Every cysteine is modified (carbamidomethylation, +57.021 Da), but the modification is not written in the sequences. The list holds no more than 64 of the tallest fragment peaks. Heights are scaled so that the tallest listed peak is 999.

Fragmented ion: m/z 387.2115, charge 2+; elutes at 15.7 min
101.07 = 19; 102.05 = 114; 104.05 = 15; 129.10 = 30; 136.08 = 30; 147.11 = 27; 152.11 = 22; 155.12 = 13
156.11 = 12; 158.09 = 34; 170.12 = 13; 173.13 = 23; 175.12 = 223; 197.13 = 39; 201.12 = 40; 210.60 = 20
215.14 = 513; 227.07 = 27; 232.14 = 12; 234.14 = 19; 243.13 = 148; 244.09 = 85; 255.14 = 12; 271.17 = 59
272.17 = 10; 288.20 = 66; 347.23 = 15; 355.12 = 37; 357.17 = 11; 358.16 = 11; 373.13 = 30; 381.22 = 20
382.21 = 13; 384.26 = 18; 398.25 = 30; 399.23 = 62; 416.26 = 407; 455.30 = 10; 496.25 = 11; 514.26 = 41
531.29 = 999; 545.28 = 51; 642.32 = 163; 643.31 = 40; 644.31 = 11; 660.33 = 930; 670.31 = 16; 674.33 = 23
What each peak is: {"102.05": "immonium E", "158.09": "y1-NH3", "175.12": "y1", "215.14": "a2", "243.13": "b2", "244.09": "internal-DGA", "271.17": "y2-NH3", "288.20": "y2", "357.17": "internal-DGAL", "358.16": "b3", "373.13": "internal-EDGA", "398.25": "y4-H2O", "399.23": "y4-NH3", "416.26": "y4", "514.26": "y5-NH3", "531.29": "y5", "642.32": "y6-H2O", "660.33": "y6"}
Peptide: IEDGALR, 99%
Modifications: none
Error: +0.7 ppm
Bond coverage: 5 of 6
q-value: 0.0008
Protein match: Transmembrane protein 214-A-like (LOC116305095, A0A6P8IUR7)
Residues: 520-526
Residues the ladder does not order: G4-A5

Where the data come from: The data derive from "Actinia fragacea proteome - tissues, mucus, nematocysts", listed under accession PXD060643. The analysed material came from Actinia fragacea. Sample conditions: extract: SDT buffer protein extract, trypsin digest. The proteins were cleaved with trypsin. The spectra were recorded on Q Exactive HF.